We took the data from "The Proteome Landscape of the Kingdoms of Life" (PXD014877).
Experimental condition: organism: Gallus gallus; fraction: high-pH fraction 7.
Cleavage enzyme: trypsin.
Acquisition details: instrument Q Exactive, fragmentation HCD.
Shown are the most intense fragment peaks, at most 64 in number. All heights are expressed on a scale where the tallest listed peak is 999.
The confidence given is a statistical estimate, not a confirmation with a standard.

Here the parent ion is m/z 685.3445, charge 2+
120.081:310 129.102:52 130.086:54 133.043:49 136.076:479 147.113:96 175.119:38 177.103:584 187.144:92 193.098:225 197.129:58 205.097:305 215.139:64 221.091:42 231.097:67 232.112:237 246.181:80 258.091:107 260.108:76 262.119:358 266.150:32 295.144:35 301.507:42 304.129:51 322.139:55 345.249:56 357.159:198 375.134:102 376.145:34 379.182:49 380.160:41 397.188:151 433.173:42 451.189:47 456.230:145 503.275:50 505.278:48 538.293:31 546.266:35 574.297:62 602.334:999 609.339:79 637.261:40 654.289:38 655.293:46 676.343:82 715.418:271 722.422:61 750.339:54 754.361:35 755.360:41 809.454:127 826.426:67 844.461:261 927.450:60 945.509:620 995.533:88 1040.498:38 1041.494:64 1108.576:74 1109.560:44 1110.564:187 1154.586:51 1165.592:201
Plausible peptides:
1. GFGYTEIPC[Carbamidomethyl]VVK [99%]
Calculated monoisotopic mass: 1368.6748 Da; Mass error: -0.2 ppm; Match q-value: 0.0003; Species: Gallus gallus; Neutral mass: 1368.674 Da; Residues whose order the peaks leave open: G1-F2
Annotation: Imm-F (120.08); y1-H2O (129.10); y1-NH3 (130.09); Imm-C(cam) (133.04); Imm-Y (136.08); y1 (147.11); a2 (177.10); internal GY-CO (193.10); b2 (205.10); internal GY (221.09); internal TE (231.10); internal C[Carbamidomethyl]V-CO (232.11); y2 (246.18); internal PC[Carbamidomethyl] (258.09); internal C[Carbamidomethyl]V (260.11); b3 (262.12); internal GYT-H2O (304.13); internal GYT (322.14); y3 (345.25); internal PC[Carbamidomethyl]V (357.16); internal PC[Carbamidomethyl]VV (456.23); y4 (505.28); y10-H2O^2+ (574.30); y5 (602.33); b6-H2O (637.26); p-H2O^2+ (676.34); y6 (715.42); y7 (844.46); y8 (945.51); y9 (1108.58); y10 (1165.59)